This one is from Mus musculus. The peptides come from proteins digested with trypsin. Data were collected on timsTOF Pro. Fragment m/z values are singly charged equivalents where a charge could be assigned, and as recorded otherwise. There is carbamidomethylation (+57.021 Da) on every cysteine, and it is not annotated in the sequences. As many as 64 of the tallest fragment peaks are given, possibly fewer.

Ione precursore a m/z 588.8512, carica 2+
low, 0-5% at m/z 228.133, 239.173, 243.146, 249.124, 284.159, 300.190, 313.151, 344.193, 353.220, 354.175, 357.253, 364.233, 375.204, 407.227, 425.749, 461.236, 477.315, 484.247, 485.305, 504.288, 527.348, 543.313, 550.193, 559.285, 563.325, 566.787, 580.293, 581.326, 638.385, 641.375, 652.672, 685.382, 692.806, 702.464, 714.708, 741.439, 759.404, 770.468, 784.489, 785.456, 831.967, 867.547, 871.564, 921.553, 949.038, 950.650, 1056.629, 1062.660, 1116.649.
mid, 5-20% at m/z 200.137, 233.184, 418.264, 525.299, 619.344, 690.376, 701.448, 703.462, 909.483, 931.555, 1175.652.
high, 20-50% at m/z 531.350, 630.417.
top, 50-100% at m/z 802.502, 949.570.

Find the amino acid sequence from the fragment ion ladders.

Precursor neutral mass is 1175.688 Da (m/z 588.8512, charge state 2+).

y ladder from the C-terminus, baseline water + proton = 19.018:
y? 418.264: +399.246 = an unassigned stretch
y? 531.350: +113.086 = L/I
y? 630.417: +99.067 = V
y? 701.448: +71.031 = A
y? 802.502: +101.054 = T
y? 949.570: +147.068 = F
y? 1062.660: +113.090 = L/I
MH+ exceeds the last y ion by 114.04, corresponding to N

b ions, from the N-terminus, starting at a proton (1.007):
b2 228.133: +227.126 = tentatively A + R, or L/I + N, or Q + V, order unknown
b3 375.204: +147.071 = F

These singly charged ions give only part of the sequence: NLFTAVL[399.246 Da]. Any L could be I.

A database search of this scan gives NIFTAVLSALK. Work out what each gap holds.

Gap 399.246 -> SALK (399.248)
The peptide's calculated mass is 1175.691 Da.

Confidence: 99%
Assigned peaks:
200.137	a2
228.133	b2
249.124	int. FT
300.190	int. VLS
375.204	b3
418.264	y4
531.350	y5
630.417	y6
701.448	y7
741.439	b7-H2O
784.489	y8-H2O
802.502	y8
931.555	y9-H2O
949.570	y9
1062.660	y10